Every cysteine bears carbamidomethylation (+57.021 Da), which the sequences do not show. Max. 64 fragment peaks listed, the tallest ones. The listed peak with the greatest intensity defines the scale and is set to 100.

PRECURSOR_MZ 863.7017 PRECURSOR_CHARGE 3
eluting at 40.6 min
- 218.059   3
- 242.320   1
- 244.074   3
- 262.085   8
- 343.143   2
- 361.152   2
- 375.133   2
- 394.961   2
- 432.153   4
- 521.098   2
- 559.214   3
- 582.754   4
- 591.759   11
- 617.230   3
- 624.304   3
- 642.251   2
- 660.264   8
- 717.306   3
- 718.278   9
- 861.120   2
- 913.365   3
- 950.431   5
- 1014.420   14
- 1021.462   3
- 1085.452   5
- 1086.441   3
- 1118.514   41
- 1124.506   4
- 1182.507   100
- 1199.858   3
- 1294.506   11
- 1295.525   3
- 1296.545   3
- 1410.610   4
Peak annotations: 218.059 int GC, 244.074 b2-H2O+, 262.085 b2+, 343.143 b3-H2O+, 361.152 b3+, 375.133 int CVD, 432.153 int GCVD, 559.214 b5-H2O+, 582.754 y10-H2O++, 591.759 y10++, 624.304 y5+, 660.264 b6-H2O+, 913.365 y7+, 1014.420 y8+, 1021.462 y9-CH4SO+, 1085.452 y9+, 1118.514 y10-CH4SO+, 1182.507 y10+, 1294.506 b12+, 1410.610 y12+
Peptide call: CTVSETGQGCVDIPATCETM(ox)TQK
Confidence: high
PTMs: oxidation on M20; Calculated mass: 2588.0863 Da; Error: -1.2 ppm; Bond coverage: 9 of 22; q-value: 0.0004; Order not fixed by the main ion series: C1-T2, S4-V11, C17-E18, T19-K23

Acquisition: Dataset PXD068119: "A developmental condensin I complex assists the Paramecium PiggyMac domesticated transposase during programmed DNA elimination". Material from Paramecium tetraurelia was analysed. Enzyme: trypsin. Instrument of acquisition: timsTOF Pro 2.